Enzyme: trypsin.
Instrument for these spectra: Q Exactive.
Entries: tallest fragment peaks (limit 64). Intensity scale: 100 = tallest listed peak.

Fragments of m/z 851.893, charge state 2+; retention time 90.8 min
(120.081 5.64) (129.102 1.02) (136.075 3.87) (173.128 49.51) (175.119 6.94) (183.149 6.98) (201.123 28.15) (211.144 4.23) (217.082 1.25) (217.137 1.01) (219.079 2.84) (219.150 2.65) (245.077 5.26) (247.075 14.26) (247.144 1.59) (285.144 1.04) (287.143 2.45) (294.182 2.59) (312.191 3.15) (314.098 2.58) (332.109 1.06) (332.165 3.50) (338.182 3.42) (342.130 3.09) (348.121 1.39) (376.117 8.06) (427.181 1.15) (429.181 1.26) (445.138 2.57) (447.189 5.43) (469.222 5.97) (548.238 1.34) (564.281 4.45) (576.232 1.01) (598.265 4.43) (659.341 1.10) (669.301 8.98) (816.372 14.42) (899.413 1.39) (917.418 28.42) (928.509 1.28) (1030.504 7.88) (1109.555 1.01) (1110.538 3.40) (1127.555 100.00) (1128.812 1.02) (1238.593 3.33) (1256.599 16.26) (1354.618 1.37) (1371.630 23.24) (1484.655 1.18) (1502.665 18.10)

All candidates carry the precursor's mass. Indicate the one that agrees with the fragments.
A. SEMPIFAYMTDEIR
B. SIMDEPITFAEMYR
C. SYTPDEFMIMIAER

Answer: B
Matching the b and y ions to the spectrum gives 3 for A, 17 for B and 1 for C.

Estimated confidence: confident
Peak labels: 120.081 (immonium F), 136.075 (immonium Y), 173.128 (a2), 175.119 (y1), 183.149 (internal PI-CO), 201.123 (b2), 211.144 (internal PI), 217.082 (internal DE-CO), 219.079 (internal MD-CO), 245.077 (internal DE), 247.075 (internal MD), 294.182 (internal PIT-H2O), 312.191 (internal PIT), 332.165 (b3), 338.182 (y2), 342.130 (internal DEP), 376.117 (internal MDE), 429.181 (b4-H2O), 447.189 (b4), 469.222 (y3), 548.238 (a5), 564.281 (y9^2), 576.232 (b5), 598.265 (y4), 659.341 (internal PITFAE), 669.301 (y5), 816.372 (y6), 899.413 (y7-H2O), 917.418 (y7), 1030.504 (y8), 1110.538 (y9-NH3), 1127.555 (y9), 1238.593 (y10-H2O), 1256.599 (y10), 1371.630 (y11), 1484.655 (y12-H2O), 1502.665 (y12)